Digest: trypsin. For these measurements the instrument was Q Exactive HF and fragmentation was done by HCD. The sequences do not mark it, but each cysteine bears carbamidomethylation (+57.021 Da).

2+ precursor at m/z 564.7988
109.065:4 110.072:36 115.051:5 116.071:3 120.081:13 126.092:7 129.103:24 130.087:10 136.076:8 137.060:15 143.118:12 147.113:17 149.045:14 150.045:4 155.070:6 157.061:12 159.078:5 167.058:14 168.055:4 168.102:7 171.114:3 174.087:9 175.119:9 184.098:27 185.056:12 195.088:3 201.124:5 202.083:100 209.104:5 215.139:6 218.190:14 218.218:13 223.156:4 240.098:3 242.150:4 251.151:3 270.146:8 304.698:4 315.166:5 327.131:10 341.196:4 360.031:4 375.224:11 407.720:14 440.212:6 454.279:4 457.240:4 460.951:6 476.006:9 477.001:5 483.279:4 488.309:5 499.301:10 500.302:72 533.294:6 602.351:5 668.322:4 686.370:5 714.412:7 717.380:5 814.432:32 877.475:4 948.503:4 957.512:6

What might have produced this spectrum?
* SNLPDNLK[Succinyl]K, very high

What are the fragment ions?
mz,ion
129.103,y1-H2O
130.087,y1-NH3
147.113,y1
174.087,a2
185.056,b2-NH3
202.083,b2
315.166,b3
327.131,int. PDN
375.224,y2
407.720,y6 2+
440.212,int. NLPD
488.309,y3
602.351,y4
668.322,int. PDNLK[Succinyl]
717.380,y5
814.432,y6

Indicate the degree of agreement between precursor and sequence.
Error in ppm: +0.7 (calculated m/z 564.7984).

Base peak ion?
m/z 202.083 = b2; the first 2 residues (SN), charge 1+.